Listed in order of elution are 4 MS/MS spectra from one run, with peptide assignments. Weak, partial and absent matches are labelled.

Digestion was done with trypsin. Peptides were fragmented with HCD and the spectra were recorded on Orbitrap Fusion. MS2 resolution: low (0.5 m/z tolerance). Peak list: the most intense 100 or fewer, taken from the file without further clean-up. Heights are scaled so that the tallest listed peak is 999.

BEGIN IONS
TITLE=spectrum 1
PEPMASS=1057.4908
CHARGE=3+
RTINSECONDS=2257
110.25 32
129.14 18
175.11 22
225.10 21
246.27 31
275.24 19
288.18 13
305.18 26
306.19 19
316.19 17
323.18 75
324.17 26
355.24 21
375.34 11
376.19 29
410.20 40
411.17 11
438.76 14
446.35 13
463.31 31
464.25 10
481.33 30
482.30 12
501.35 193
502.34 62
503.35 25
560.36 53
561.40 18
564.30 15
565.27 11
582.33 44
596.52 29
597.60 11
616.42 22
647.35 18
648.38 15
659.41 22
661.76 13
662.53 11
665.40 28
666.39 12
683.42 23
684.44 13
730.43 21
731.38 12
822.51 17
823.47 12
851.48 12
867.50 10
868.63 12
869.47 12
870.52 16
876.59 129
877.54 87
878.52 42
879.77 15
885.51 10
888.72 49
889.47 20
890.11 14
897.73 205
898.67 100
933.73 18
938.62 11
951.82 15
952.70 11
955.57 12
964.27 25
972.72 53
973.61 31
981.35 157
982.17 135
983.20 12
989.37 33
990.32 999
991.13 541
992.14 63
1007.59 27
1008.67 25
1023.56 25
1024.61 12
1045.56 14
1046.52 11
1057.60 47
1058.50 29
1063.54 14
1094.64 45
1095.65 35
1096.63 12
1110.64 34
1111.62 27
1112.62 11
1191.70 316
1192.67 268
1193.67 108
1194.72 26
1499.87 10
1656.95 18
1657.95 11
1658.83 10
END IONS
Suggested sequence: no peptide assigned

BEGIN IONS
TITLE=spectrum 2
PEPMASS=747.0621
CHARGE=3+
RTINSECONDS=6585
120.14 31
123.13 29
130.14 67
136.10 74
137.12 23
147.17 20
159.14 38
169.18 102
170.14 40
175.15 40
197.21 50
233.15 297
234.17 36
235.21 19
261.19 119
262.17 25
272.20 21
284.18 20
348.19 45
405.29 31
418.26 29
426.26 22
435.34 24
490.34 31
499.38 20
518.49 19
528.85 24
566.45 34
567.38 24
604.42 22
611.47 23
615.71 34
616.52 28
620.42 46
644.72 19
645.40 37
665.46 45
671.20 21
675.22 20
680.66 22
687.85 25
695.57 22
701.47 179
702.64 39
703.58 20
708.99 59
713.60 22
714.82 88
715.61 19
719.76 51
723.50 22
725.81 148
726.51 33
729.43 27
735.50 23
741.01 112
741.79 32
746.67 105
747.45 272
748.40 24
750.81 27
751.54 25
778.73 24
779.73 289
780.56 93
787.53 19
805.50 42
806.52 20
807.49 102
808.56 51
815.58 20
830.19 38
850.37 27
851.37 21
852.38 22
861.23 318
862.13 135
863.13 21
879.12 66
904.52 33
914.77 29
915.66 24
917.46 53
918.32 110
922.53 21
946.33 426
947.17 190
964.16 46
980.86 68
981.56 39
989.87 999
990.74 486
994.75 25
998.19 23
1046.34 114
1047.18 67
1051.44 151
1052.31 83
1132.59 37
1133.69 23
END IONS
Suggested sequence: M[+15.9949]LSGLYGVLRPLDLMQPYR at M+1
How sure: 0.90
Could also be: nothing close
PTMs: oxidation on M1
Calculated monoisotopic mass: 2237.1701 Da
Intensity explained: 45%
Bonds covered: 12 of 18
Marked peaks:
a1 120.14
imm Y 136.10
y1 175.15
a2 233.15
b2 261.19
b3 348.19
b4 405.29
y3 435.34
y11++ 701.47
precursor-H2O+++ 741.01
y13++ 779.73
y6 807.49
y6 isotope 808.56
y14++ 861.23
y7 922.53
y16++ 946.33
y17++ 989.87
y18++ 1046.34
y9 1132.59
y9 isotope 1133.69

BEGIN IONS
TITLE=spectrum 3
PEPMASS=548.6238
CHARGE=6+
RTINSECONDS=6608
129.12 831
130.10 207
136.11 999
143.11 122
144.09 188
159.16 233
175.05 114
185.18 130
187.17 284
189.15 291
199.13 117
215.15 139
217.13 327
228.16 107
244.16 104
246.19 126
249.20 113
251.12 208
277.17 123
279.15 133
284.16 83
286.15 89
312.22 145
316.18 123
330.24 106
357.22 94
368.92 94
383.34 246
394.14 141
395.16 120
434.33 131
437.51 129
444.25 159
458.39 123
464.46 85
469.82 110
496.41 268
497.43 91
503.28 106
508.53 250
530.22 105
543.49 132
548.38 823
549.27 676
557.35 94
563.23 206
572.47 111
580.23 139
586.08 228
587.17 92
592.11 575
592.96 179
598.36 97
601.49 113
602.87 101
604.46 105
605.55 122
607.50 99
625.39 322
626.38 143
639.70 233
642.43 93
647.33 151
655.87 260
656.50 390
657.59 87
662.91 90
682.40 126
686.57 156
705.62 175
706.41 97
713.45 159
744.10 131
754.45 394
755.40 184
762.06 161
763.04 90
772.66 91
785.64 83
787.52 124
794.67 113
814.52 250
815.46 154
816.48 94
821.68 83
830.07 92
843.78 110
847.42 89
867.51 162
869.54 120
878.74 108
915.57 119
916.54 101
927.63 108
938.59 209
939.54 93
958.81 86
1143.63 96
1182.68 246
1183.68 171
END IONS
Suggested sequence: DTLTDKIAGLDVGADDYLVKPFALEELHAR at M+1
How sure: 0.99
Could also be: nothing close
PTMs: none
Calculated monoisotopic mass: 3284.6929 Da
Intensity explained: 33%
Bonds covered: 14 of 29
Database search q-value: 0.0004
Marked peaks:
imm Y 136.11
a2 189.15
b2-H2O 199.13
b2 217.13
y2-H2O 228.16
y2 246.19
b3-H2O 312.22
b3 330.24
y3 383.34
b9++ 458.39
y4 496.41
y4 isotope 497.43
b11++ 572.47
y10++ 592.11
y5 625.39
y5 isotope 626.38
y6 754.45
y6 isotope 755.40
b7 787.52
y7 867.51
b9 915.57
y8 938.59
y8 isotope 939.54
y16++ 958.81
b11 1143.63
y10 1182.68
y10 isotope 1183.68

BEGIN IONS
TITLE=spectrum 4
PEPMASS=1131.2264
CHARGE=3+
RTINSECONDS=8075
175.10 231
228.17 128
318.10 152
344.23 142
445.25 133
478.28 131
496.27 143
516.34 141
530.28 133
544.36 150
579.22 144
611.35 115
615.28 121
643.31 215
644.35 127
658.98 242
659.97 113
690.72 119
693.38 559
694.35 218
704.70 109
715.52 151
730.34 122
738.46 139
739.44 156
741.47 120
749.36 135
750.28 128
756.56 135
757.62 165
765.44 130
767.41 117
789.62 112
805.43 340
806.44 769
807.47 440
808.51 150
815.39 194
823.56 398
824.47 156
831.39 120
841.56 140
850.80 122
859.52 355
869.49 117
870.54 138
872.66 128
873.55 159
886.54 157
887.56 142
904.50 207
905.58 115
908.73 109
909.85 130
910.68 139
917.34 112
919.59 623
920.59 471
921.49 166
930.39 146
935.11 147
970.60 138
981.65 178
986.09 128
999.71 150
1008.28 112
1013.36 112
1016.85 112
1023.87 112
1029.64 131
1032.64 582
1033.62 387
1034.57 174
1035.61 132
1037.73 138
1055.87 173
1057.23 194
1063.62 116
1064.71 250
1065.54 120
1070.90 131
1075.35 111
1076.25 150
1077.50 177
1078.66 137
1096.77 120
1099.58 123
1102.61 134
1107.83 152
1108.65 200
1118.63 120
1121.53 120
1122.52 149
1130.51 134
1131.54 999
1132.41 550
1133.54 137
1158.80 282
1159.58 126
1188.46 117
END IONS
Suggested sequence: MADLLDATHGYQLTDVAEEADVLLLNTCSIR at M+1
How sure: 0.85
Could also be: something else - 0.15
Marked peaks:
y1 175.10
b3 318.10
y4 478.28
a5 516.34
b5 544.36
y5 579.22
b12++ 658.98
y6 693.38
y6 isotope 694.35
b13++ 715.52
b7 730.34
y7 806.44
y7 isotope 807.47
b15++ 823.56
b8 831.39
b17++ 908.73
y8 919.59
y8 isotope 920.59
y18++ 981.65
y9 1032.64
y9 isotope 1033.62
b19++ 1037.73
b11 1188.46